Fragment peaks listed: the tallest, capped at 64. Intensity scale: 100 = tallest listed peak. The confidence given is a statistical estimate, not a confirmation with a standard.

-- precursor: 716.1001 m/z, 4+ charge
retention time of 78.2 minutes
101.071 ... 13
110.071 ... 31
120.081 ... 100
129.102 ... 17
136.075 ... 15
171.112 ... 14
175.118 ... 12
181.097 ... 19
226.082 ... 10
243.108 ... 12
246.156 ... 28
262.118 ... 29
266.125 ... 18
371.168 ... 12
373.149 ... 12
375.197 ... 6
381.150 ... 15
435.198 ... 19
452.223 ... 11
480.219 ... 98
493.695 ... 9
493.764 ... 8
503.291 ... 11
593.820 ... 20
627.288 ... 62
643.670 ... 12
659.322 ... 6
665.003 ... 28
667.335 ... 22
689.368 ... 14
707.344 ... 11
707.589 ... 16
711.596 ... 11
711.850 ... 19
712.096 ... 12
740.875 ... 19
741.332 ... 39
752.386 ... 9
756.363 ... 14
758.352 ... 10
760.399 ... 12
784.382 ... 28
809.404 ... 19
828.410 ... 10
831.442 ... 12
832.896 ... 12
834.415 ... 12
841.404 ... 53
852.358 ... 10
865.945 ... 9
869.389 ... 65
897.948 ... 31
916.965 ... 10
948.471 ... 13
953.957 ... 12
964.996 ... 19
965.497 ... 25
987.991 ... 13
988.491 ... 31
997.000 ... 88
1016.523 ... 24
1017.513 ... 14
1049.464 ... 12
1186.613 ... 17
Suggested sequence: HQDVFNQPTLNSFM[+15.9949]GLGQAAWKEAR 99%
Modifications: oxidation on M14; Elemental formula: C126H189N37O38S; Calculated monoisotopic mass: 2860.3715 Da; Precursor error: -0.1 ppm; Protein match: Fumarylacetoacetase (FAH, P16930); Residues: 58-82; Organism: Homo sapiens; Precursor neutral mass: 2860.371 Da; Order not shown by the fragments: H1-Q2, G15-L16, G17-Q18
Fragment matches: 101.071 (imm(Q)), 110.071 (imm(H)), 120.081 (imm(F)), 171.112 (internal GL), 175.118 (y1), 243.108 (internal NQ), 246.156 (y2), 262.118 (internal FN), 266.125 (b2), 371.168 (b6^2+), 375.197 (y3), 381.150 (b3), 435.198 (b7^2+), 452.223 (a4), 480.219 (b4), 503.291 (y4), 593.820 (y11^2+), 627.288 (b5), 665.003 (y18^3+), 667.335 (y12^2+), 689.368 (y5), 711.596 (precursor-H2O^4+), 711.850 (precursor-NH3^4+), 712.096 (precursor-NH3^4+ isotope), 740.875 (y13^2+), 741.332 (b6), 752.386 (y14-CH4SO^2+), 760.399 (y6), 784.382 (y14^2+), 809.404 (y15-CH4SO^2+), 831.442 (y7), 832.896 (y15-NH3^2+), 841.404 (y15^2+), 852.358 (b7-NH3), 865.945 (y16-CH4SO^2+), 869.389 (b7), 897.948 (y16^2+), 948.471 (y17^2+), 964.996 (y18-CH4SO^2+), 965.497 (y18-CH4SO^2+ isotope), 987.991 (y18-H2O^2+), 988.491 (y18-NH3^2+), 997.000 (y18^2+), 1016.523 (y9), 1049.464 (b9-H2O), 1186.613 (y11)

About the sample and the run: Sampled organism(s): Homo sapiens. The sample: clinical group: acute myeloid leukemia; method: Q Exactive LC-MS/MS. For digestion, trypsin was used. Fragmentation = HCD.